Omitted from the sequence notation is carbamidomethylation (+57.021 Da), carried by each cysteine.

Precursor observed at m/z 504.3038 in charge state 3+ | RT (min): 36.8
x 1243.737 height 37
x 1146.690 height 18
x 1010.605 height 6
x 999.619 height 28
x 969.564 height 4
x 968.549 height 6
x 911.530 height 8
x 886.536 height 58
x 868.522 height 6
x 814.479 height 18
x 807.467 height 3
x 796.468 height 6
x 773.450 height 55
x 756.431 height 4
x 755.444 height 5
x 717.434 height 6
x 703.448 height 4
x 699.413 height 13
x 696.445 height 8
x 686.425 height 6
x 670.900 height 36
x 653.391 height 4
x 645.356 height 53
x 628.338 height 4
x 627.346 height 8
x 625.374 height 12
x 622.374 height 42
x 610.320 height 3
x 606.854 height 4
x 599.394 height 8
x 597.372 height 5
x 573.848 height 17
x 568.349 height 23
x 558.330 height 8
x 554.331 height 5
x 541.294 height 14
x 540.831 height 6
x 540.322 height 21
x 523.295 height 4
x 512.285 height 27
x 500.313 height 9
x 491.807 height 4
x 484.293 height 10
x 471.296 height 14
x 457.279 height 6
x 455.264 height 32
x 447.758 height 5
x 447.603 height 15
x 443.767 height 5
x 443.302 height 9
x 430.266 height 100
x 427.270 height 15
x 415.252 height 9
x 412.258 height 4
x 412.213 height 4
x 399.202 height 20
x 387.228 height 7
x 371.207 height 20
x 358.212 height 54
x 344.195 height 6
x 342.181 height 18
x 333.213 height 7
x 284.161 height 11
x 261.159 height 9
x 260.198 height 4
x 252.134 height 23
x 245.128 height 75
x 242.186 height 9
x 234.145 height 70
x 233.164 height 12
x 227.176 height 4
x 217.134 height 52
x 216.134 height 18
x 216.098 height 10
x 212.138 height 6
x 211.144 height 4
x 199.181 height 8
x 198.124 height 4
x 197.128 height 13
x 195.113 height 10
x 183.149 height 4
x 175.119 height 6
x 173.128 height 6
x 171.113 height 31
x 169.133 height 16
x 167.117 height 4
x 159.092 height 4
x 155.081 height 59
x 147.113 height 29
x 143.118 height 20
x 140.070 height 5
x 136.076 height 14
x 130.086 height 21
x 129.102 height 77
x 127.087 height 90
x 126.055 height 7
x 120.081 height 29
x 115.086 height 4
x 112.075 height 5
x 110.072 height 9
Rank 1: IGPPFIIKSQPVSK
Assignment confidence: 0.99
Modified residues: none
Elemental formula: C72H119N17O18
Calculated mass: 1509.8919 Da
Fragment assignments: 120.081: imm(F); 127.087: internal GP-CO; 129.102: y1-H2O; 130.086: y1-NH3; 143.118: a2; 147.113: y1; 155.081: internal GP; 167.117: internal PP-CO; 169.133: internal PV-CO; 171.113: b2; 195.113: internal PP; 197.128: internal PV; 199.181: internal II-CO; 216.098: internal SQ; 216.134: y2-H2O; 217.134: internal PF-CO; 227.176: internal II; 233.164: internal FI-CO; 234.145: y2; 242.186: internal IK; 245.128: internal PF; 252.134: internal GPP; 261.159: internal FI; 284.161: internal PVS; 333.213: y3; 342.181: internal PPF; 344.195: internal KSQ; 358.212: internal PFI; 387.228: y7++; 399.202: internal GPPF; 412.258: y4-H2O; 415.252: y11+++; 430.266: y4; 443.767: y8++; 447.603: y12+++; 455.264: internal PPFI; 457.279: internal IKSQ; 471.296: internal PFII; 484.293: a5; 500.313: y9++; 512.285: b5; 541.294: y5-NH3; 568.349: internal PPFII; 573.848: y10++; 597.372: a6; 599.394: internal PFIIK; 622.374: y11++; 625.374: b6; 627.346: y6-H2O; 645.356: y6; 670.900: y12++; 686.425: internal PFIIKS; 696.445: internal PPFIIK; 699.413: y13++; 755.444: y7-H2O; 756.431: y7-NH3; 773.450: y7; 868.522: y8-H2O; 886.536: y8; 999.619: y9; 1146.690: y10; 1243.737: y11

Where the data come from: The sample: run type: standard. Fragmentation: HCD. Origin: chemical peptide synthesis.